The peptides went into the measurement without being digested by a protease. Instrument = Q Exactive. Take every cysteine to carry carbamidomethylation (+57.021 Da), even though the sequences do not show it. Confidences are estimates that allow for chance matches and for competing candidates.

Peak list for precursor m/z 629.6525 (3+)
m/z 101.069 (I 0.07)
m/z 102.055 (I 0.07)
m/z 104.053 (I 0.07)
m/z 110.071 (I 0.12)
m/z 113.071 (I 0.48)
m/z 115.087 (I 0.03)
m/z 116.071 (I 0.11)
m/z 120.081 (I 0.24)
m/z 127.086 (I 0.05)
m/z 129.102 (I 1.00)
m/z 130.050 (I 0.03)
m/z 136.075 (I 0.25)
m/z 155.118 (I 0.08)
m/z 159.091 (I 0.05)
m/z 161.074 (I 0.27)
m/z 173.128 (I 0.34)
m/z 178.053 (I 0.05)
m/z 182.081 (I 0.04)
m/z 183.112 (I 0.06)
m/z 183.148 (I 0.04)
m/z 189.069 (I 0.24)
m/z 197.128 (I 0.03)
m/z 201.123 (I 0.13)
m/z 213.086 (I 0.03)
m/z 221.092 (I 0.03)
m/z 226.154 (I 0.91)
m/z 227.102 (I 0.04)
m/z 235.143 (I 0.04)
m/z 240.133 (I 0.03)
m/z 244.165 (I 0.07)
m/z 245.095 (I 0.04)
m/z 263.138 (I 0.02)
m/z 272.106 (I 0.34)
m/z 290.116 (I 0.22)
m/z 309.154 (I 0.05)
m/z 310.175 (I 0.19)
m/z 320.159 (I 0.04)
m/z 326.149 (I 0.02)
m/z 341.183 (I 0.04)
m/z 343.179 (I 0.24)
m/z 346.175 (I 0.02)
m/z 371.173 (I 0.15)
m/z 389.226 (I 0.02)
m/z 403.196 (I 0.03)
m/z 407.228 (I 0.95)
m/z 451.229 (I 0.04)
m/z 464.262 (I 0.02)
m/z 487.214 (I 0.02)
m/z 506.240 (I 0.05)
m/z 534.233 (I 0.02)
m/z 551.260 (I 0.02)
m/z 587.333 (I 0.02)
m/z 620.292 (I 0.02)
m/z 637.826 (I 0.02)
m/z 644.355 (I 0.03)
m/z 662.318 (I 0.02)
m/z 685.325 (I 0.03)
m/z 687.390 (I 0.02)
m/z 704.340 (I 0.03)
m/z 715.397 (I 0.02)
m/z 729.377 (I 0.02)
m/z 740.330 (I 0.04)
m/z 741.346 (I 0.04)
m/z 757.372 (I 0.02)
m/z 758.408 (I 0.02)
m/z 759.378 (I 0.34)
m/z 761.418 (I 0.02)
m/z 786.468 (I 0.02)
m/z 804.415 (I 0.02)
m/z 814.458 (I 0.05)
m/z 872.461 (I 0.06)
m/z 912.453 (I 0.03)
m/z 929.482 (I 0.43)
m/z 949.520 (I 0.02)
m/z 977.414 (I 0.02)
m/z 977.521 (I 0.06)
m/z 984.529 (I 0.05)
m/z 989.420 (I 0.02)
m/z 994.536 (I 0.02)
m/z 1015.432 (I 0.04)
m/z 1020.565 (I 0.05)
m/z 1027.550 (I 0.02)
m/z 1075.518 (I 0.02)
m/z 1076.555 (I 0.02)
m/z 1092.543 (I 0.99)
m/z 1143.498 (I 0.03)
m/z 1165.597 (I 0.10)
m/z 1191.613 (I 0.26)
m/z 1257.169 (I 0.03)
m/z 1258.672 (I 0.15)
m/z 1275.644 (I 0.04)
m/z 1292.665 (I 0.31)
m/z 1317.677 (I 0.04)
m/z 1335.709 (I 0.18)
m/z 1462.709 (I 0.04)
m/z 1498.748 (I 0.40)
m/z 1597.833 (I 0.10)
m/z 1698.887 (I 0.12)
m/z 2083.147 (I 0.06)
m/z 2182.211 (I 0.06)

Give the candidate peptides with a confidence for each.
GMTVYGLPRQVYDPKY [99%]

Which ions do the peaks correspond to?
ion	m/z
y3+	407.228
internal-PRQVYD	759.378
b3-H2O+	272.106
a2+	161.074
Imm-Y	136.075
b2+	189.069
b3+	290.116
y2+	310.175
y11+	1335.709
b4-H2O+	371.173
y14+	1698.887
y13+	1597.833
y9+	1165.597
Imm-M	104.053
internal-VYG	320.159
y1+	182.081
internal-DPK	341.183
b13-H2O+	1462.709
b7-H2O+	704.340
b5-H2O+	534.233

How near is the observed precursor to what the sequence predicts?
The deviation from the calculated m/z of 629.6538 is -2.1 ppm.

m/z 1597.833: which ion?
For m/z 1597.833, the assignment is y13+: the last 13 residues (VYGLPRQVYDPKY), charge 1+.